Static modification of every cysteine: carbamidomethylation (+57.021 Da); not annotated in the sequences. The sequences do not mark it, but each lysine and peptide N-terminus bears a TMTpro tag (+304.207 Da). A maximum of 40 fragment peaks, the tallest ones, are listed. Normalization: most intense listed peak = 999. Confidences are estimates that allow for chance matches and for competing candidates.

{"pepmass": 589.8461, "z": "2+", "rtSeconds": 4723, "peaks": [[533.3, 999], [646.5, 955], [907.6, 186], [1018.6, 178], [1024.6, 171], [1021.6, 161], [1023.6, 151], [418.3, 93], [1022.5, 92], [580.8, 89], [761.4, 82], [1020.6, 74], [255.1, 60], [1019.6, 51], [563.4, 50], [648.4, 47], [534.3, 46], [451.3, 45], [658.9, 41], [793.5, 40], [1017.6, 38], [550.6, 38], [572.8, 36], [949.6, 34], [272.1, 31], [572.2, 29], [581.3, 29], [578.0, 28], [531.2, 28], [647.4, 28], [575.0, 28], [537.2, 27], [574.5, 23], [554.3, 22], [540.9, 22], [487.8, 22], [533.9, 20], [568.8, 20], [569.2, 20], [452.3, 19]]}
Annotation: 272.1 (y2 +PR), 533.3 (y4 +FN), 648.4 (y5 +D), 761.4 (y6 +L), 418.3 (b1 +L), 646.5 (b3 +LD), 793.5 (b4 +F), 907.6 (b5 +N), 255.1 (y2-NH3), 580.8 (precursor-H2O 2+), 647.4 (b3 iso1)
Rank 1: LLDFNPR
Reliability: leaning, 80%
Competing matches: LIDFNPR (doubtful, 15%)
Measured neutral mass: 1177.678 Da

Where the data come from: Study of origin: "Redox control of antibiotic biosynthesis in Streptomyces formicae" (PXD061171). The sample is from Streptomyces formicae. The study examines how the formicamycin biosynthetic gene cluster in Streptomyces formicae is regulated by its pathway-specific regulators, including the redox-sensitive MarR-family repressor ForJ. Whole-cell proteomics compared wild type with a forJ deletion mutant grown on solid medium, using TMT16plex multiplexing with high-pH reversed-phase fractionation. Experimental condition: material: whole-cell biomass; medium: SFM agar; time: 5 days growth. Protease: trypsin. Instrument and fragmentation method: Orbitrap Eclipse, CID. Fragments were measured at unit resolution, so match them within 0.5 m/z.